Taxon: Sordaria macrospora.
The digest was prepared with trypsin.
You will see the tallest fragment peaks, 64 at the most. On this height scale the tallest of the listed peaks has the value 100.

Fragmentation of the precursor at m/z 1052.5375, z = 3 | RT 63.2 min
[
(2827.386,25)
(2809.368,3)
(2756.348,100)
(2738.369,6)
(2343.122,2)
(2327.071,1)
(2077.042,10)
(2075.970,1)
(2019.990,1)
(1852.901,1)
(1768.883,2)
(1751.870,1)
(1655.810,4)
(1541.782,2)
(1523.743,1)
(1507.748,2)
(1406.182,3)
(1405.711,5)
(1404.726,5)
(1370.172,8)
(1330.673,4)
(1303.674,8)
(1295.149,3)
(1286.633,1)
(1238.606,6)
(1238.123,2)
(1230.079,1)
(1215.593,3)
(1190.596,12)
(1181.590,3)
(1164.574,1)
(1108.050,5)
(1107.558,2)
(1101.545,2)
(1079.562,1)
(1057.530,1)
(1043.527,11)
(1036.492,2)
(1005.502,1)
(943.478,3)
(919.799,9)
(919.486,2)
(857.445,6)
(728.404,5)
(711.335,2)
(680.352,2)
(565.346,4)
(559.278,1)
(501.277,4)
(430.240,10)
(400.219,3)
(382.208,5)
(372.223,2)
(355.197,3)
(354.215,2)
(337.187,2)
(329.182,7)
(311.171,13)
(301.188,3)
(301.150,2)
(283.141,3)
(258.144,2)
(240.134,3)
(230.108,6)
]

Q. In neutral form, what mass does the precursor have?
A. The value is 3154.591 Da, the product of (m/z − 1.00728) and 3.

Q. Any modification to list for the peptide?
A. Nope.

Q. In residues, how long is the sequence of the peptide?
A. Residues: 30.

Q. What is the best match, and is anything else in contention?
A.
1. AASVAPALNFHGGGHLNHTLFWENLAPASR: 0.99

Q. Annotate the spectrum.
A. 430.240 = y4, 501.277 = y5, 728.404 = y7, 857.445 = y8, 1043.527 = y9, 1190.596 = y10, 1303.674 = y11, 1404.726 = y12, 1541.782 = y13, 1655.810 = y14, 2019.990 = y18, 2077.042 = y19, 1107.558 = y20^2+, 2756.348 = y25, 2827.386 = y26, 329.182 = b4, 400.219 = b5, 1079.562 = b11, 1751.870 = b18, 1852.901 = b19, 2343.122 = y21-H2O, 2738.369 = y25-H2O, 1370.172 = y25-NH3^2+, 1405.711 = y26-NH3^2+, 311.171 = b4-H2O, 382.208 = b5-H2O, 301.188 = a4, 372.223 = a5, 240.134 = internal-APA, 258.144 = internal-ASV, 355.197 = internal-SVAP, 680.352 = internal-PALNFH, 1108.050 = y20^2+ M+1